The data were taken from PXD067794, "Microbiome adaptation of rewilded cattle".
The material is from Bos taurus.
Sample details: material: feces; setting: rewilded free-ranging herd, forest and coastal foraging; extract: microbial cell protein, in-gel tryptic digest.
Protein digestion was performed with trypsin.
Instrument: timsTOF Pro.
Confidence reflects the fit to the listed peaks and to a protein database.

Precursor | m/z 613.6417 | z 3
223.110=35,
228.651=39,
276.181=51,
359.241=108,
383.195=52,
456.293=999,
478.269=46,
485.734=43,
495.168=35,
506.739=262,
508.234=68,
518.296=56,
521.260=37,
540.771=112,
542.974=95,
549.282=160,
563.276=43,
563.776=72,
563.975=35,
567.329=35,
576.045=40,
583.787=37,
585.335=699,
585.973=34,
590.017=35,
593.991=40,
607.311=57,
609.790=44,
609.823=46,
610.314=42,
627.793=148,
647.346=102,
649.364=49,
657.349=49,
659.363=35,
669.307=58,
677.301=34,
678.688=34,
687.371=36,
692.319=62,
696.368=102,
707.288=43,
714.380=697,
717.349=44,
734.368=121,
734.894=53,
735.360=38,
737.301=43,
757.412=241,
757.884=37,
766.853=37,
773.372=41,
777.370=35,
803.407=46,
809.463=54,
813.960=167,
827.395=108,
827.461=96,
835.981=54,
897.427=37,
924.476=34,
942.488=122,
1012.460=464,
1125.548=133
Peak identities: 359.241: y3, 456.293: y4, 228.651: y4 2+, 585.335: y5, 714.380: y6, 827.461: y7, 942.488: y8, 518.296: b4, 647.346: b5, 734.368: b6, 897.427: b7, 1012.460: b8, 506.739: b8 2+, 1125.548: b9, 563.276: b9 2+, 627.793: b10 2+, 692.319: b11 2+, 567.329: y5-H2O, 696.368: y6-H2O, 809.463: y7-H2O, 924.476: y8-H2O, 773.372: y13-H2O 2+, 717.349: b6-NH3, 495.168: int(ESYD)
Proposed sequence: FKLEESYDLQ[+0.9840]EPLAR, secure, 99%
PTMs: deamidation on Q10
Chemical formula: C83H127N19O28
Error: -3.5 ppm
Cleavages seen: 9 of 14
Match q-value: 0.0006
Source protein: Leukocyte elastase inhibitor (SERPINB1, Q1JPB0)
Taxon: Bos taurus
Order not fixed by the main ion series: F1-E4, L13-R15